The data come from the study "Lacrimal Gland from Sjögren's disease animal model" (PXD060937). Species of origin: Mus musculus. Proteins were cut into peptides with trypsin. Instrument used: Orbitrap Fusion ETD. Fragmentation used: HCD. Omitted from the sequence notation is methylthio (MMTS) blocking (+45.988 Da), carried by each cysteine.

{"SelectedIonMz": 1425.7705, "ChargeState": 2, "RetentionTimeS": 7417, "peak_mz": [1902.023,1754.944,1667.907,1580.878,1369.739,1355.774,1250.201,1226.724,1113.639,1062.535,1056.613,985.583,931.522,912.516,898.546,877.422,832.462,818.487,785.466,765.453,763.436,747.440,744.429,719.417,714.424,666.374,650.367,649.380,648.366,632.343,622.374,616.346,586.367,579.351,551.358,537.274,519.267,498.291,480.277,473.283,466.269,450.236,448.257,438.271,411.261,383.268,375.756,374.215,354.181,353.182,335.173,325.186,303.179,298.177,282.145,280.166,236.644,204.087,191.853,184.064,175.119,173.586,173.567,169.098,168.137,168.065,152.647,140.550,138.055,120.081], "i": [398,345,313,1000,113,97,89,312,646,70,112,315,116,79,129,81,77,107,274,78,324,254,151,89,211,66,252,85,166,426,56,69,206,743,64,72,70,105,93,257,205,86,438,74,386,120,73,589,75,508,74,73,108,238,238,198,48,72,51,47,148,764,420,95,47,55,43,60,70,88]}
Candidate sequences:
1. (ac)-AAPAPSLISVFSSPQELGASLAQLVAQR, probability 0.99
Elemental formula: C127H208N34O40; Calculated monoisotopic mass: 2849.5287 Da; Error: -0.8 ppm; Precursor neutral mass: 2849.526 Da; Order taken from the database: A1-P3, S9-V10, P14-Q15
Identified fragments: 175.12 [y1] | 303.18 [y2] | 374.22 [y3] | 473.28 [y4] | 586.37 [y5] | 714.42 [y6] | 785.47 [y7] | 898.55 [y8] | 985.58 [y9] | 1056.61 [y10] | 1113.64 [y11] | 1226.72 [y12] | 1355.77 [y13] | 1580.88 [y15] | 1667.91 [y16] | 1754.94 [y17] | 1902.02 [y18] | 282.15 [b3] | 353.18 [b4] | 450.24 [b5] | 537.27 [b6] | 763.44 [b8] | 335.17 [b4-H2O] | 632.34 [b7-H2O] | 832.46 [b9-H2O] | 931.52 [b10-H2O] | 325.19 [a4] | 169.10 [internal-AP] | 280.17 [internal-PSL-H2O] | 298.18 [internal-PSL] | 411.26 [internal-PSLI] | 466.27 [internal-PAPSL] | 498.29 [internal-PSLIS] | 579.35 [internal-PAPSLI] | 120.08 [Imm-F]